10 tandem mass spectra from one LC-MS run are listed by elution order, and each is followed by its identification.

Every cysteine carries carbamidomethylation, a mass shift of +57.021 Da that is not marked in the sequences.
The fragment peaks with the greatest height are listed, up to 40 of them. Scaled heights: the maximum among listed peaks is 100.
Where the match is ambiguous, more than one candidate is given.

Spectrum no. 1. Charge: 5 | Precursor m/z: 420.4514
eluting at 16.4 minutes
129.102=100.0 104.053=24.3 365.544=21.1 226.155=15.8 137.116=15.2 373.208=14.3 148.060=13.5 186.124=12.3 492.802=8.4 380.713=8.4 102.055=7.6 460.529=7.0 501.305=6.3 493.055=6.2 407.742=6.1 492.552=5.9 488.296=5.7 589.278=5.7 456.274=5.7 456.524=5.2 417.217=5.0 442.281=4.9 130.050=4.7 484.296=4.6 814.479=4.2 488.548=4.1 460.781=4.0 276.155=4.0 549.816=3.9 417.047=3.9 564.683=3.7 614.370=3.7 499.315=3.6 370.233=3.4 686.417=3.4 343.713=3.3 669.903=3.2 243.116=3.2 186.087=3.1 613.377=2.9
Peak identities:
- 102.055: immonium E
- 104.053: immonium M
- 130.050: y1-H2O
- 148.060: y1
- 186.087: internal-GAG
- 243.116: b2-NH3
- 276.155: y2
- 343.713: y6^2+
- 373.208: y3
- 407.742: y8^2+
- 417.047: prec-NH3^5+
- 501.305: y4
- 549.816: y11^2+
- 686.417: y6
- 814.479: y8
Potential peptides:
- MKKVRGTAKANVGAGKKPKE (0.90)
Mass error: +0.1 ppm

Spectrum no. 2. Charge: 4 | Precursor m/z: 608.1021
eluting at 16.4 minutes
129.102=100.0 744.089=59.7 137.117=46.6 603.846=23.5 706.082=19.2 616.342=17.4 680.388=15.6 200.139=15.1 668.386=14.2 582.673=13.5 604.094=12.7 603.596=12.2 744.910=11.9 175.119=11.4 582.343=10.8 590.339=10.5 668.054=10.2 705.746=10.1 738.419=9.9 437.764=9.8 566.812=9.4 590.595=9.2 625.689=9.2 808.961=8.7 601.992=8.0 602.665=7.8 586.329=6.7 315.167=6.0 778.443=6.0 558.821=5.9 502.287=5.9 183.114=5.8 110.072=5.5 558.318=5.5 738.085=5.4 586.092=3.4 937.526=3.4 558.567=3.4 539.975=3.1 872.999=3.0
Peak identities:
- 175.119: y1
- 183.114: b2-NH3
- 200.139: b2
- 315.167: b3
- 437.764: y7^2+
- 502.287: y8^2+
- 558.318: y18^4+
- 558.567: y18^4+ M+1
- 558.821: y18^4+ M+2
- 566.812: y9^2+
- 582.343: y14^3+
- 582.673: y14^3+ M+1
- 590.339: y19^4+
- 590.595: y19^4+ M+1
- 603.596: prec-H2O^4+
- 603.846: prec-NH3^4+
- 604.094: prec-NH3^4+ M+1
- 616.342: y10^2+
- 668.054: y16^3+
- 668.386: y16^3+ M+1
- 680.388: y11^2+
- 705.746: y17^3+
- 706.082: y17^3+ M+1
- 744.089: y18^3+
- 744.910: y12^2+
- 778.443: b13^2+
- 808.961: y13^2+
- 872.999: y14^2+
- 937.526: y15^2+
Potential peptides:
- AKDLKEKKEKVEEKASRKER (0.99)
Mass error: +1.3 ppm

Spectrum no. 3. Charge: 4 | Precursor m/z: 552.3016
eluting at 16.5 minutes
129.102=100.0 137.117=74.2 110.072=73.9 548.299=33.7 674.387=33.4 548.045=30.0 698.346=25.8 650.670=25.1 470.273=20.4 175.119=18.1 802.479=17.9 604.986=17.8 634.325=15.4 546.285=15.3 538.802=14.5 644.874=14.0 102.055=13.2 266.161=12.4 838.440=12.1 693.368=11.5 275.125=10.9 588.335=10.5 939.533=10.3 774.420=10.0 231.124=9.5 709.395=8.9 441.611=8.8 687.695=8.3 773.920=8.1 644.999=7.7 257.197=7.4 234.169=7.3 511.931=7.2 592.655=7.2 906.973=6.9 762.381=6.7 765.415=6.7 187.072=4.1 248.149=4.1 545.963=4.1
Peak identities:
- 102.055: immonium E
- 110.072: immonium H
- 129.102: b2^2+
- 175.119: y1
- 257.197: b2
- 266.161: b4^2+
- 275.125: internal-HH
- 470.273: y7^2+
- 538.802: y8^2+
- 546.285: y4
- 548.045: prec-NH3^4+
- 548.299: prec-NH3^4+ M+1
- 588.335: y9^2+
- 604.986: y14^3+
- 634.325: b10^2+
- 644.874: y10^2+
- 650.670: y15^3+
- 674.387: y5
- 693.368: y16^3+
- 709.395: y11^2+
- 773.920: y12^2+
- 774.420: y12^2+ M+1
- 802.479: y6
- 838.440: y13^2+
- 906.973: y14^2+
- 939.533: y7
Potential peptides:
- KKHHEEEIVHHKKEIER (0.99)
Mass error: +0.3 ppm

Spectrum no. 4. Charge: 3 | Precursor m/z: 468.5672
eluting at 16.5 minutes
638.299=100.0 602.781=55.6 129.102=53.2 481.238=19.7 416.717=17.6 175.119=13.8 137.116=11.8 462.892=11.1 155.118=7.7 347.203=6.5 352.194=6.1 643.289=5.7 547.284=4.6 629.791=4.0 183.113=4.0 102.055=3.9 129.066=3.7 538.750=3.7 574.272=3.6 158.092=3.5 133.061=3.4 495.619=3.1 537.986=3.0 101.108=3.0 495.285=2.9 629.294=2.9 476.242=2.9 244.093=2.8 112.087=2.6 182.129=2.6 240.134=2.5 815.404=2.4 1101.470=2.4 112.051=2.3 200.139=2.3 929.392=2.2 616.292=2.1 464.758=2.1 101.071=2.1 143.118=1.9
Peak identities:
- 101.071: internal-AG-CO
- 101.108: a1
- 102.055: immonium E
- 112.087: immonium R-NH3
- 129.066: internal-AG
- 158.092: y1-NH3
- 175.119: y1
- 182.129: b2-H2O
- 183.113: b2-NH3
- 200.139: b2
- 240.134: b3-NH3
- 244.093: internal-GAD
- 347.203: y3
- 352.194: y6^2+
- 416.717: y7^2+
- 462.892: prec-NH3^3+
- 476.242: y4
- 481.238: y8^2+
- 538.750: y9^2+
- 547.284: y5
- 574.272: y10^2+
- 602.781: y11^2+
- 629.294: y12-H2O^2+
- 629.791: y12-NH3^2+
- 638.299: y12^2+
- 815.404: y7-NH3
Potential peptides:
- KAGADEERAETAR (0.99)
Mass error: -0.2 ppm

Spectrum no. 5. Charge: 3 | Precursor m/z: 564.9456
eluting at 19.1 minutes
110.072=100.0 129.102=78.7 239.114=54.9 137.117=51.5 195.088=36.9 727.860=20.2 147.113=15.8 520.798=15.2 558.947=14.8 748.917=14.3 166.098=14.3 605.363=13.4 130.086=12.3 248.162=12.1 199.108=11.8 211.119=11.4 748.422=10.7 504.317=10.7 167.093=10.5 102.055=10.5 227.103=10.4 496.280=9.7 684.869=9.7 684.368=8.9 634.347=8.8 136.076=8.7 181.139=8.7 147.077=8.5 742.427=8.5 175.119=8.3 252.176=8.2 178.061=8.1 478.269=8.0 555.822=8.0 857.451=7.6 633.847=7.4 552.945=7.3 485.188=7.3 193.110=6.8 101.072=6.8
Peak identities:
- 102.055: immonium E
- 110.072: immonium H
- 129.102: y1-H2O
- 130.086: y1-NH3
- 147.113: y1
- 199.108: internal-TP
- 211.119: a2
- 227.103: internal-PE
- 239.114: b2
- 248.162: y2
- 485.188: internal-PEEE
- 504.317: y5
- 558.947: prec-H2O^3+
- 605.363: y6
- 727.860: y13^2+
- 742.427: y7
- 857.451: y8
Potential peptides:
- HTPEEEIDHTGAKTK (0.99)
Mass error: +2.1 ppm

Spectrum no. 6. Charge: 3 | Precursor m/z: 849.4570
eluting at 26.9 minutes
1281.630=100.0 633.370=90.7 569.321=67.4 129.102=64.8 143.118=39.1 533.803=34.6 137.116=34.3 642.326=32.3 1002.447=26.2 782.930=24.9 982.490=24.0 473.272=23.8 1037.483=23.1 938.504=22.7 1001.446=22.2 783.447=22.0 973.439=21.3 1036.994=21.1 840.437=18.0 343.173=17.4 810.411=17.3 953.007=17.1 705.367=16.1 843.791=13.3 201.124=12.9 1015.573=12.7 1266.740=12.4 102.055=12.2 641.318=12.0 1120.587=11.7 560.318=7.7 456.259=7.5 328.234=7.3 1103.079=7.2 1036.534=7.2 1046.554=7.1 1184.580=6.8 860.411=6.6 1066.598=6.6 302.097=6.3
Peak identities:
- 102.055: immonium E
- 328.234: internal-AKK
- 343.173: b3
- 456.259: y4
- 533.803: b10^2+
- 560.318: b11-H2O^2+
- 569.321: b11^2+
- 633.370: b12^2+
- 641.318: y12^2+
- 642.326: b6
- 705.367: y13^2+
- 782.930: b15^2+
- 810.411: b8
- 843.791: prec-NH3^3+
- 938.504: b9
- 953.007: b18^2+
- 982.490: y9
- 1066.598: b10
- 1184.580: y11
- 1281.630: y12
Potential peptides:
- RADEVAPAKKAKPAMPQDSVPSPR (0.90)
Mass error: +2.2 ppm

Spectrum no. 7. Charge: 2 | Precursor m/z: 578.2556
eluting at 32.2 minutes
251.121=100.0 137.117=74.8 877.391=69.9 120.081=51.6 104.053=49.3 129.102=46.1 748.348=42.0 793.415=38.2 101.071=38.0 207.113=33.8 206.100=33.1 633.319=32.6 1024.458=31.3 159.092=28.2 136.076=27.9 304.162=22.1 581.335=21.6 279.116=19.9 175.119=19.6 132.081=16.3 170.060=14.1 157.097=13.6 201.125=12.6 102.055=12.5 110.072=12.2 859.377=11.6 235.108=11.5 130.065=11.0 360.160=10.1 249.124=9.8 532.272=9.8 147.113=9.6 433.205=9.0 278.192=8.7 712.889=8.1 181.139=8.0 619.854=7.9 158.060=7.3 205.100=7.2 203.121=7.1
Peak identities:
- 102.055: immonium E
- 104.053: immonium M
- 120.081: immonium F
- 175.119: y1
- 201.125: internal-TV
- 251.121: a2
- 279.116: b2
- 304.162: y2
- 433.205: y3
- 532.272: y4
- 633.319: y5
- 748.348: y6
- 859.377: y7-H2O
- 877.391: y7
- 1024.458: y8
Potential peptides:
- MFEDTVEER (0.99)
Mass error: +4.5 ppm

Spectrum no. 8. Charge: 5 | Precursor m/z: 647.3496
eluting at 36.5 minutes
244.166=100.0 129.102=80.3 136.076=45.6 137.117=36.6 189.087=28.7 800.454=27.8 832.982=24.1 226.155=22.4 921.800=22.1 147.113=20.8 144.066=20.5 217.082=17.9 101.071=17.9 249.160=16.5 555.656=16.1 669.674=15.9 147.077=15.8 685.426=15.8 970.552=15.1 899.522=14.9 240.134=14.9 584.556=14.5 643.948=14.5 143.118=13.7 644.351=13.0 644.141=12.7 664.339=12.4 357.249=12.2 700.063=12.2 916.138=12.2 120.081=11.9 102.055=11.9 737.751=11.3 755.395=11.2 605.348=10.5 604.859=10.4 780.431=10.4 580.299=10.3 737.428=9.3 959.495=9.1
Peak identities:
- 101.071: immonium Q
- 102.055: immonium E
- 129.102: y1-H2O
- 136.076: immonium Y
- 147.113: y1
- 189.087: a2
- 217.082: b2
- 226.155: y2-H2O
- 244.166: y2
- 357.249: y3
- 604.859: y11-H2O^2+
- 605.348: y11-NH3^2+
- 643.948: prec-NH3^5+
- 669.674: b16^3+
- 685.426: y6
- 737.428: y19^3+
- 780.431: y20^3+
- 800.454: y7
- 899.522: y8
- 921.800: b23^3+
- 959.495: b24^3+
- 970.552: y9
Potential peptides:
- DTEKEKYEITEQRKIDQKAVDSQILPK (0.90)
Mass error: +4.0 ppm

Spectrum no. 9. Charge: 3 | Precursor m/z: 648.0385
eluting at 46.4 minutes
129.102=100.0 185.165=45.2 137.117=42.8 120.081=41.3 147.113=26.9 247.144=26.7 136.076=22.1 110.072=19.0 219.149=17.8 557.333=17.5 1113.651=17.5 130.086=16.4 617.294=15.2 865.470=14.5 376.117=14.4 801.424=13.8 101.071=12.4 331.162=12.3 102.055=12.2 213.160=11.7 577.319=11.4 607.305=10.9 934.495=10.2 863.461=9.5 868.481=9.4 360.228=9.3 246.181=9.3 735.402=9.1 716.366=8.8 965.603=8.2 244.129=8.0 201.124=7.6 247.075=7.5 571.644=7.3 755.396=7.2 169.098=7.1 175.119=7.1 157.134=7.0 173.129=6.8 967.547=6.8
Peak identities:
- 102.055: immonium E
- 129.102: y1-H2O
- 130.086: y1-NH3
- 147.113: y1
- 185.165: a2
- 213.160: b2
- 246.181: y2
- 376.117: internal-DME
- 557.333: y10^2+
- 577.319: y15^3+
- 716.366: b6
- 735.402: y13-NH3^2+
- 801.424: y14^2+
- 865.470: y15^2+
- 1113.651: y10
Potential peptides:
- LVKDMELPTEKEVALVK (0.90)
Mass error: +4.1 ppm

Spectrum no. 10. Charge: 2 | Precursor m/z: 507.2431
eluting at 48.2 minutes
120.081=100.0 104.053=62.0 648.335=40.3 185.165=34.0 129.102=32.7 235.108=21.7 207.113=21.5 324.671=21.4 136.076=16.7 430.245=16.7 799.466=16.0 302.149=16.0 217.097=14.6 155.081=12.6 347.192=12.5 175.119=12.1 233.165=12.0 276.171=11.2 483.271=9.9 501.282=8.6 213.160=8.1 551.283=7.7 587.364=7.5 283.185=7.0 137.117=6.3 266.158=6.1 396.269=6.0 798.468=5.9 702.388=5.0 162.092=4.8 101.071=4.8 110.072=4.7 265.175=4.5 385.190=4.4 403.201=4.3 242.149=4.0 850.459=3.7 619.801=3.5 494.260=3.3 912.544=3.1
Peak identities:
- 104.053: immonium M
- 120.081: immonium F
- 155.081: internal-PG
- 207.113: a2
- 217.097: b2-H2O
- 235.108: b2
- 276.171: internal-FK
- 302.149: internal-PGF
- 324.671: y6^2+
- 347.192: y3
- 430.245: internal-PGFK
- 494.260: y4
- 501.282: internal-PGFKA
- 551.283: y5
- 648.335: y6
Potential peptides:
- FSMPGFKAE (0.99)
Mass error: +2.8 ppm

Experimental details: The sample was obtained from Homo sapiens. Conditions of this sample: material: cell lysate; method: SILAC, Q Exactive; silac pair: MCF-10A vs MCF-7. Which fragmentation method? HCD.